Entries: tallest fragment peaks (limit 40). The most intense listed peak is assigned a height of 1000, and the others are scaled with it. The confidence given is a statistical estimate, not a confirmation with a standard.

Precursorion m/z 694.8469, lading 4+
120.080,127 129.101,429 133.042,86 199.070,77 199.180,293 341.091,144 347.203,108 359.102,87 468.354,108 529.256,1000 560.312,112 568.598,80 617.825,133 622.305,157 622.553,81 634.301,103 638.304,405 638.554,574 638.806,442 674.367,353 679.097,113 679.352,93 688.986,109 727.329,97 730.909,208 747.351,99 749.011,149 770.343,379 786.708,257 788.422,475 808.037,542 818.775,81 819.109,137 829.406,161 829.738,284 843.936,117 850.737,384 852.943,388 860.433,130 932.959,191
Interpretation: LIKIEDFVDDM(+15.99)LRDYRFEDATR [probable, 90%]
Theoretical neutral mass: 2775.3538 Da
Mass error: +1.7 ppm
Cleavages seen: 8 of 21
Source protein: SWI/SNF chromatin-remodeling complex subunit SNF5 (SNF5, P18480)
Precursor neutral mass: 2775.358 Da
Residues whose order the peaks leave open: F7-D9, D10-D14, Y15-D19, A20-R22
Fragment ions: y3 347.203 | y8^2 529.256 | y13^3 568.598 | y16^3 688.986 | y17^3 727.329 | y18^3 770.343 | y19^3 808.037 | y20^3 850.737 | y20^4 638.304 | b4 468.354 | b14^2 860.433 | b15-18^2 932.959 | a2 199.180 | immonium F 120.080 | y20^4 M+1 638.554 | y20^4 M+2 638.806

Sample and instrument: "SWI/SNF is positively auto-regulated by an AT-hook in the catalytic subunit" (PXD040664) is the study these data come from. Species of origin: Saccharomyces cerevisiae. Experimental condition: material: purified SWI/SNF complex bound to nucleosomes; treatment: BS3 crosslinking; dose: 115 uM BS3; time: 2 h crosslinking. Proteolysis: trypsin. Note that the data were acquired on LTQ Orbitrap Elite with HCD fragmentation.